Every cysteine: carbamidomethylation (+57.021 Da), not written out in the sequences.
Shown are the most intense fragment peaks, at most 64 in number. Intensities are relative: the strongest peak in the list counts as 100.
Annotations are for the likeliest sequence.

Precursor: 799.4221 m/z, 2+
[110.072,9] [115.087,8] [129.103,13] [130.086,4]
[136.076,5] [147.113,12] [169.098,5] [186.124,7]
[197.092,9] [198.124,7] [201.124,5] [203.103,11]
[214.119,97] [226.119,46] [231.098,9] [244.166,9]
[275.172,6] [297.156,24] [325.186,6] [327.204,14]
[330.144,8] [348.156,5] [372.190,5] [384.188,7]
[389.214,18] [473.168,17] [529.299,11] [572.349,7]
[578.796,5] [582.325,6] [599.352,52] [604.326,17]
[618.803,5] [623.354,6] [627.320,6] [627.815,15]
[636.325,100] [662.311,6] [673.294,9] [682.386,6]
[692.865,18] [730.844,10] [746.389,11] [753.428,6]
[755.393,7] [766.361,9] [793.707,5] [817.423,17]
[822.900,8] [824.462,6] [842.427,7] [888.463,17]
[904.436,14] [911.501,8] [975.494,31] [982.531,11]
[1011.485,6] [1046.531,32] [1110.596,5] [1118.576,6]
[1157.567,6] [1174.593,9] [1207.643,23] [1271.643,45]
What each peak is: {"y(1)-18": 129.103, "y(1)-17": 130.086, "y(1)": 147.113, "a(2)": 186.124, "b(2)-17": 197.092, "internal-PQ-28": 198.124, "b(2)": 214.119, "internal-PQ": 226.119, "y(2)": 275.172, "internal-PQA": 297.156, "internal-NLP": 325.186, "b(3)": 327.204, "y(3)-17": 372.190, "internal-PQAS": 384.188, "y(3)": 389.214, "y(11)-18^2": 578.796, "y(5)-17": 582.325, "y(5)": 599.352, "y(12)-64^2": 604.326, "b(6)": 623.354, "y(12)-18^2": 627.320, "y(12)-17^2": 627.815, "y(12)^2": 636.325, "y(6)-64": 682.386, "y(13)^2": 692.865, "y(6)": 746.389, "y(7)-64": 753.428, "y(7)": 817.423, "y(8)-64": 824.462, "y(8)": 888.463, "y(9)-64": 911.501, "y(9)": 975.494, "y(10)-64": 982.531, "y(10)": 1046.531, "y(11)-64": 1110.596, "y(11)-17": 1157.567, "y(11)": 1174.593, "y(12)-64": 1207.643, "y(12)": 1271.643}
Best hit: VNLPQASAAM[Oxidation]PINQK
Match probability: 99%
Competing matches: none close
Precursor error: +0.2 ppm
Cleavages seen: 12 of 14
Stretches of unproven order: V1-N2, P11-I12

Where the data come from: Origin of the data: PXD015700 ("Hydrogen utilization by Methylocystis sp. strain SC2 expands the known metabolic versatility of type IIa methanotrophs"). Organism: Methylocystis hydrogenophila. Experimental condition: strain: SC2; material: cells. Cleaved with trypsin. The mass spectrometer was Q Exactive.